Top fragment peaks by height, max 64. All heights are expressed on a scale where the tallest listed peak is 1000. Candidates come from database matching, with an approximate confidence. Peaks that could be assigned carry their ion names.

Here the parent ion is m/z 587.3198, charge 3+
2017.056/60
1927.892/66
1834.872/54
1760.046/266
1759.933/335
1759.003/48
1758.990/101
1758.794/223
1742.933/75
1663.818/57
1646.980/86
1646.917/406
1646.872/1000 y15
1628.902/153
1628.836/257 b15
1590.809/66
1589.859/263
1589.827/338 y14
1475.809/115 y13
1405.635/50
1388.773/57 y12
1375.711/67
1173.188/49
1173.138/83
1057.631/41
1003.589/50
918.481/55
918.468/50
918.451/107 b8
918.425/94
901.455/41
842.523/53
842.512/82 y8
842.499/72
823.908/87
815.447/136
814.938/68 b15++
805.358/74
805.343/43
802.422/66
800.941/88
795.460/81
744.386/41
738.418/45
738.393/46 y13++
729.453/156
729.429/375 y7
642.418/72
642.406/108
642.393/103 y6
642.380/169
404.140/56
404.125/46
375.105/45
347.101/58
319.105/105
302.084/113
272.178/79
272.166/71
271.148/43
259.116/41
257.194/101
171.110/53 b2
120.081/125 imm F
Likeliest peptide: IGNSFRNEISPRSGLI
ID confidence: high
Monoisotopic mass: 1758.9377 Da | Backbone bonds with an ion: 8 of 15 | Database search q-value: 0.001 | Protein's organism: Homo sapiens

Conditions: Source species: Homo sapiens. Sample details: run type: fraction series; strain: IHW09090; material: HLA-homozygous B lymphoblastoid cells; medium: RPMI with 15% fetal bovine serum and sodium pyruvate; extract: HLA-DQ-bound peptides (SPVL3 antibody affinity eluate); fraction: RP-HPLC fraction 22. Protease: none. The peptides were measured on TripleTOF 5600.